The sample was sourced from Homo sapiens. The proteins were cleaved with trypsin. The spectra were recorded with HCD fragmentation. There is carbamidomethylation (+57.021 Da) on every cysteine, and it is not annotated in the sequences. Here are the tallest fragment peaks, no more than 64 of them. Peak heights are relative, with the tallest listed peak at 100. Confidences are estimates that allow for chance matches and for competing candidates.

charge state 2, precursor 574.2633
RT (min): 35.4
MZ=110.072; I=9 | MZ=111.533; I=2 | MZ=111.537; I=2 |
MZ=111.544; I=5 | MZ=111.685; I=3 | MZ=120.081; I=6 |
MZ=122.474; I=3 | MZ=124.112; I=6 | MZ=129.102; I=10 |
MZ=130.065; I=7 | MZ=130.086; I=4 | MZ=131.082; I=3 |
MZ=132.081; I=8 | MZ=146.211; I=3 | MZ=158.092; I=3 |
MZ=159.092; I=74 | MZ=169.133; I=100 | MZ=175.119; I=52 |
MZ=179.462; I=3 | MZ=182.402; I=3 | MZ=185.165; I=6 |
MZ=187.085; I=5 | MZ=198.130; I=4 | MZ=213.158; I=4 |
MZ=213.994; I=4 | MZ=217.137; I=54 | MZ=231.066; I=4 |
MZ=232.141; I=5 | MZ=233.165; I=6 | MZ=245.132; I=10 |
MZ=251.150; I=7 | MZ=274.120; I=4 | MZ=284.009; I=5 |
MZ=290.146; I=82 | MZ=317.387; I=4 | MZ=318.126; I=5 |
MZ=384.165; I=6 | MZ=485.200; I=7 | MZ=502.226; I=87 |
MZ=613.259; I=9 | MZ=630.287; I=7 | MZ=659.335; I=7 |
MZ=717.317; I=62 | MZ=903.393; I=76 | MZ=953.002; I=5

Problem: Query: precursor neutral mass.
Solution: 1146.512 Da. Working: subtract the proton mass 1.00728 from the m/z, then multiply by 2.

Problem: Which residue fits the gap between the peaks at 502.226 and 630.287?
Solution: A gap of 128.061 fits glutamine (Q), residue mass 128.059.

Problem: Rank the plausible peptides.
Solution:
* LMWSQPDDR, 99%

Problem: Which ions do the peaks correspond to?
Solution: 175.12 [y1] | 290.15 [y2] | 502.23 [y4] | 630.29 [y5] | 717.32 [y6] | 903.39 [y7] | 245.13 [b2] | 158.09 [y1-NH3] | 485.20 [y4-NH3] | 613.26 [y5-NH3] | 217.14 [a2] | 274.12 [int WS] | 318.13 [int MW] | 159.09 [immonium W]

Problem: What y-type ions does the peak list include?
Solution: y1, y2, y4, y5, y6 and y7.

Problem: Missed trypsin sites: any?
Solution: None present.